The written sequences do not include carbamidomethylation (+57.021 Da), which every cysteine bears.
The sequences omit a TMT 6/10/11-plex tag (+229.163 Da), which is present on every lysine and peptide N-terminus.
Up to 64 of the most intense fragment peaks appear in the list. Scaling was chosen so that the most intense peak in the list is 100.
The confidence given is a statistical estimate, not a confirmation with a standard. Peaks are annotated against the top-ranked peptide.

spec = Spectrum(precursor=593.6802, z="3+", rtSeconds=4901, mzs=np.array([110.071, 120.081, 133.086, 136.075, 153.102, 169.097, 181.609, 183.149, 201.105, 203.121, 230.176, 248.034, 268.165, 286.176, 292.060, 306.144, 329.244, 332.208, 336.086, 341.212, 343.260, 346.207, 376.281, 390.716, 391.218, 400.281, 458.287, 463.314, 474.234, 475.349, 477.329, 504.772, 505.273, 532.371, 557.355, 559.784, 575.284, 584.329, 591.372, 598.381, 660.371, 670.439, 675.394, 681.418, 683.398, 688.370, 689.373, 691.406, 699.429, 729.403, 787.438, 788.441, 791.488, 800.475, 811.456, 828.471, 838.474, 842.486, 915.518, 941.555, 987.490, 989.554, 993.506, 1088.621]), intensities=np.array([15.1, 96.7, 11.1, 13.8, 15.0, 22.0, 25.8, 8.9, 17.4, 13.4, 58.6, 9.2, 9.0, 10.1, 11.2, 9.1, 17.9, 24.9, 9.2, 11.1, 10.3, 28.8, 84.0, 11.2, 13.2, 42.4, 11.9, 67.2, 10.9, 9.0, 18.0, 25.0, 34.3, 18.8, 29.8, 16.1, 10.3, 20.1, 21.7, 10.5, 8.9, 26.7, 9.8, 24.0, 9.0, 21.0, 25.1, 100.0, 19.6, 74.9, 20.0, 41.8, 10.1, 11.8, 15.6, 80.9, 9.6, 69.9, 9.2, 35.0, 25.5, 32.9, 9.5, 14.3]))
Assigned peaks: {"376.281": "y1 +K", "463.314": "y2 +S", "691.406": "y4 +PM", "346.207": "y4 2+", "838.474": "y5 +F", "329.244": "b1 +V", "400.281": "b2 +A", "598.381": "b4 +PT", "699.429": "b5 +T", "828.471": "b6 +E", "941.555": "b7 +L", "1088.621": "b8 +F", "681.418": "b5-H2O", "800.475": "a6", "120.081": "Imm-F"}
Ranking:
#1 VAPTTELFPMSK (high)
Monoisotopic mass: 1778.0054 Da
Intensity explained: 40%
Protein's organism: Escherichia coli
Order taken from the database: P3-T4, P9-M10

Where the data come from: The sample was sourced from Escherichia coli. Recorded for this sample: strain: DH5-alpha; material: cell lysate digest; medium: LB broth. Digestion of the proteins employed trypsin. Mass spectrometer Orbitrap Fusion, fragmentation HCD.